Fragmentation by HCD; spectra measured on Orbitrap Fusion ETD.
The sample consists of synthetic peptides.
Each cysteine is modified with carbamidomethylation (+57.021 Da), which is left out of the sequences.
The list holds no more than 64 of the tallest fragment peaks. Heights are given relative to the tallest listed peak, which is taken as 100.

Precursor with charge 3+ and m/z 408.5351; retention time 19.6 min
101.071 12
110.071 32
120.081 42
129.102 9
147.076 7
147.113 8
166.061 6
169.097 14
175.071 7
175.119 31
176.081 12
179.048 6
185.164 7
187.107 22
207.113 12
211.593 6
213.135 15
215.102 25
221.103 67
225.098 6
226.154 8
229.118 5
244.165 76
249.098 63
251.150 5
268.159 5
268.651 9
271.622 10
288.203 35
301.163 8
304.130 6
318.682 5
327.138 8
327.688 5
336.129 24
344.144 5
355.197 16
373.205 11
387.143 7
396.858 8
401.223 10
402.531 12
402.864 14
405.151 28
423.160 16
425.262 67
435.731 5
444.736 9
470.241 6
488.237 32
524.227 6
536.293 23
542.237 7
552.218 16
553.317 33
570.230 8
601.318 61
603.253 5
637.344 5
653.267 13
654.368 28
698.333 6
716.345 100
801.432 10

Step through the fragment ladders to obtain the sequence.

In neutral form, the 3+ precursor at m/z 408.5351 has a mass of 1222.583 Da.

y ladder from the C-terminus, baseline water + proton = 19.018:
y1 175.119: +156.101 = R
y2 288.203: +113.084 = L/I
y3 425.262: +137.059 = H
y4 553.317: +128.055 = Q
y5 654.368: +101.051 = T
y6 801.432: +147.064 = F
Interval from the last y ion to the full peptide (MH+): 422.16 = an unresolved gap

b ions read from the N-terminal end; the starting point is a proton (1.007):
b2 249.098: +248.091 = a gap consistent with M(+15.99) + T
b3 336.129: +87.031 = S
b4 423.160: +87.031 = S
b5 570.230: +147.070 = F

What the steps support is [248.091 Da]SSFTQHLR; they leave the rest open. I and L are not distinguished.

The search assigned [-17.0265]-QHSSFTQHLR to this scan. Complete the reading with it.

248.091: [-17.0265]-QH, 248.091 by calculation
Whole peptide: calculated 1222.584 Da, measured 1222.583.

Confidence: secure, 99%
Labelled peaks: 425.262 is y3 | 221.103 is a2 | 249.098 is b2 | 120.081 is imm. F | 288.203 is y2 | 553.317 is y4 | 110.071 is imm. H | 175.119 is y1 | 405.151 is b4-H2O | 654.368 is y5 | 336.129 is b3 | 536.293 is y4-NH3 | 552.218 is b5-H2O | 423.160 is b4 | 213.135 is y3 2+ | 402.864 is parent-NH3 3+ | 653.267 is b6-H2O | 402.531 is parent-H2O 3+ | 101.071 is imm. Q | 401.223 is y6 2+ | 801.432 is y6 | 444.736 is y7 2+ | 268.651 is y4-NH3 2+ | 327.138 is b6-H2O 2+ | 570.230 is b5 | 147.076 is int. SS-CO | 542.237 is a5 | 175.071 is int. SS | 225.098 is int. HS | 251.150 is int. HL | 637.344 is y5-NH3 | 435.731 is y7-H2O 2+ | 327.688 is y5 2+ | 318.682 is y5-H2O 2+